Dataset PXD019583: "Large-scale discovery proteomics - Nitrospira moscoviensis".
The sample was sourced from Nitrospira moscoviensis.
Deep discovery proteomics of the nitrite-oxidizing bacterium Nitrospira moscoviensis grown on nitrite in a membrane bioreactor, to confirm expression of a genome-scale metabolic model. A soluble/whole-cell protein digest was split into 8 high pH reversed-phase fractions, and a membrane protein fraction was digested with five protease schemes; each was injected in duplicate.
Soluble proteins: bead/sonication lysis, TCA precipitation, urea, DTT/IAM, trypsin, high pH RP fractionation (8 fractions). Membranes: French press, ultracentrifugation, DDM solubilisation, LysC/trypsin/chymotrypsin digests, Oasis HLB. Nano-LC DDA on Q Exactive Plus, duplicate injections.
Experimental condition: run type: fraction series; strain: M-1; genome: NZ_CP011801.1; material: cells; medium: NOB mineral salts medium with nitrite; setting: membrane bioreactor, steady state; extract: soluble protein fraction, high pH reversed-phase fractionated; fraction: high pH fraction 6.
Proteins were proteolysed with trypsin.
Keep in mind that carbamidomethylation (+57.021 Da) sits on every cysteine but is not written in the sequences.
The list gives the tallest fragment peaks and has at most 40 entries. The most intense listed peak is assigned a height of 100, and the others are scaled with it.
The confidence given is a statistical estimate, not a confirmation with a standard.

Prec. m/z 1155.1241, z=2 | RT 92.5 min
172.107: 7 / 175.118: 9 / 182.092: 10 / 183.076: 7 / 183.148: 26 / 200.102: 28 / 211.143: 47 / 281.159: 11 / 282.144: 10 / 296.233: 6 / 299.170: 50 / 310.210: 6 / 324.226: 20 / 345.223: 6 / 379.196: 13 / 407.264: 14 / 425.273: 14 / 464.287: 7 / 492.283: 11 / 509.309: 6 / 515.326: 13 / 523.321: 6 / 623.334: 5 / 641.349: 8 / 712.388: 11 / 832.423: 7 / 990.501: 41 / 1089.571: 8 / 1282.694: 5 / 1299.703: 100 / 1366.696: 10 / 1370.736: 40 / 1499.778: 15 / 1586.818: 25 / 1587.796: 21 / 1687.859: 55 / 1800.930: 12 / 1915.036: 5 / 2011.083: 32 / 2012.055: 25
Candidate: QAVPLITSEAPLVGTGMEAVVAR
Confidence: near certain, 99%
Modifications: none | Molecular formula: C101H173N27O32S | Matched intensity: 85% | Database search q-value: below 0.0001 | Species: Nitrospira moscoviensis | Order not shown by the fragments: Q1-A2, P4-L5, P11-L12, G14-T15, G16-E18, A19-V20, V21-A22
Ion assignments: a2+ at 172.107, y1+ at 175.118, b2-H2O+ at 182.092, b2-NH3+ at 183.076, int(PL-CO) at 183.148, b2+ at 200.102, int(PL) at 211.143, b3-H2O+ at 281.159, b3-NH3+ at 282.144, b3+ at 299.170, int(VPL) at 310.210, int(PLI) at 324.226, y3+ at 345.223, b4-NH3+ at 379.196, int(PLIT) at 425.273, b5-NH3+ at 492.283, b5+ at 509.309, y5+ at 515.326, y13-H2O++ at 641.349, y8+ at 832.423, y10+ at 990.501, y11+ at 1089.571, y13+ at 1299.703, y14+ at 1370.736, y15+ at 1499.778, y16+ at 1586.818, y17+ at 1687.859, y18+ at 1800.930, y20+ at 2011.083